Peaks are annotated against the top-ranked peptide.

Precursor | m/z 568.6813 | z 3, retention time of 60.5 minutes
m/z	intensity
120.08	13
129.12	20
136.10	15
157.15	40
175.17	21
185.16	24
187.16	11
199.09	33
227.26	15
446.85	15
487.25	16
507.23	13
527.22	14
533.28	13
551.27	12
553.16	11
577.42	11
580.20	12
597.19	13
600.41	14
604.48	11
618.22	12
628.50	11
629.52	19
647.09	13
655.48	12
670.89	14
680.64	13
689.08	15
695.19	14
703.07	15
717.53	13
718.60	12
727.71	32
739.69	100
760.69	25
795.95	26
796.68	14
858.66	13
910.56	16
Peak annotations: y1 = 175.17, y5 = 487.25, y6 = 600.41, y12++ = 647.09, y14++ = 739.69, y15++ = 795.95, b2 = 227.26, b8++ = 446.85, b10++ = 553.16, y1-H2O = 157.15, a2 = 199.09
Suggested sequence: LLGQVRPQIVIGTPGR - 99%
Chemical formula: C76H134N24O20
Backbone bonds with an ion: 7 of 15
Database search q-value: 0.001
Protein: ATP-dependent RNA helicase (TGME49_270620, S8EYD0)
Measured neutral mass: 1703.022 Da
Order not shown by the fragments: G3-Q4, V5-Q8, I9-V10, G12-G15

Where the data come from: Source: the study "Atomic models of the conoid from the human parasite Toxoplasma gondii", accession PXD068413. The analysed material came from Toxoplasma gondii. Enzyme used for proteolysis: trypsin. The instrument in this experiment was Orbitrap Eclipse. Expect fragment mass errors of up to 0.5 m/z.